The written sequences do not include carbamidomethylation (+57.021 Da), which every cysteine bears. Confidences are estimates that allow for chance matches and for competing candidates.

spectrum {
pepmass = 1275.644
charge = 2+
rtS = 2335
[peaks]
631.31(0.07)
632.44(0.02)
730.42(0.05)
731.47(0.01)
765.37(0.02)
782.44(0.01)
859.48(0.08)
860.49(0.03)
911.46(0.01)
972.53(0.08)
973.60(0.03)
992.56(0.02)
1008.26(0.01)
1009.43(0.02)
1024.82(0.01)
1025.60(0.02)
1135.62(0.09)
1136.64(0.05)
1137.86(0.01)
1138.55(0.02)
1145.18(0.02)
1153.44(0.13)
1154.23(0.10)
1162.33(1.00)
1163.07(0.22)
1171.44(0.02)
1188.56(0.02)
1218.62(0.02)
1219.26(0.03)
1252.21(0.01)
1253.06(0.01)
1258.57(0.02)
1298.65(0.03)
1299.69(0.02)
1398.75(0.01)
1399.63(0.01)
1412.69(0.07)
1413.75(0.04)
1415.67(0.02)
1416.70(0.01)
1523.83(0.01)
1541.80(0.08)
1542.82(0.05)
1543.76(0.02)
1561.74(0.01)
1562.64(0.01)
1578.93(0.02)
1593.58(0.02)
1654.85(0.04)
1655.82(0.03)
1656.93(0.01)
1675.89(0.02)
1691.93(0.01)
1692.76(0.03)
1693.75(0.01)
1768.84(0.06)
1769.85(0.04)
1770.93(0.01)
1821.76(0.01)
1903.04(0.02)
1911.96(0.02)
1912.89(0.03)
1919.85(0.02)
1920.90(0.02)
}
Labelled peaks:
- y5+, 631.31
- y6+ +V, 730.42
- y7+ +E, 859.48
- y8+ +L, 972.53
- y9+ +Y, 1135.62
- y10+ +Y, 1298.65
- y11+ +N, 1412.69
- y12+ +E, 1541.80
- y13+ +L, 1654.85
- y14+ +N, 1768.84
- y15+ +E[Methyl], 1911.96
- y19++, 1162.33
- b10+, 1138.55
- b12+ +NY, 1415.67
- b16+, 1919.85
- y19-H2O++ or y19-NH3++, 1153.44
- y5+ M+1, 632.44
- y6+ M+1, 731.47
- y7+ M+1, 860.49
- y8+ M+1, 973.60
- y9+ M+1, 1136.64
- y10+ M+1, 1299.69
- y11+ M+1, 1413.75
- b12+ M+1, 1416.70
- y12+ M+1, 1542.82
- y13+ M+1, 1655.82
- y14+ M+1, 1769.85
- y15+ M+1, 1912.89
- b16+ M+1, 1920.90
Interpretation: NIPTVNE[Methyl]NLENYYLEVNQLEK [probable]
Explained intensity: 73%
Bonds covered: 12 of 20
Source protein: Lumican (LUM, P51884)
Taxon: Homo sapiens
Measured neutral mass: 2549.273 Da

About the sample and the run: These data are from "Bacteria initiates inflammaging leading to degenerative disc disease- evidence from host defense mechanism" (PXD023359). The material is from Homo sapiens. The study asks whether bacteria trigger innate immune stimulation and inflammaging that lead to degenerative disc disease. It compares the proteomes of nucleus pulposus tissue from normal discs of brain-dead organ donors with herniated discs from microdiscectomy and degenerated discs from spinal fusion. Recorded for this sample: clinical group: herniated disc. The protein sample was treated with trypsin for digestion. Measured on LTQ Orbitrap Velos (CID). Fragment tolerance: 0.5 m/z.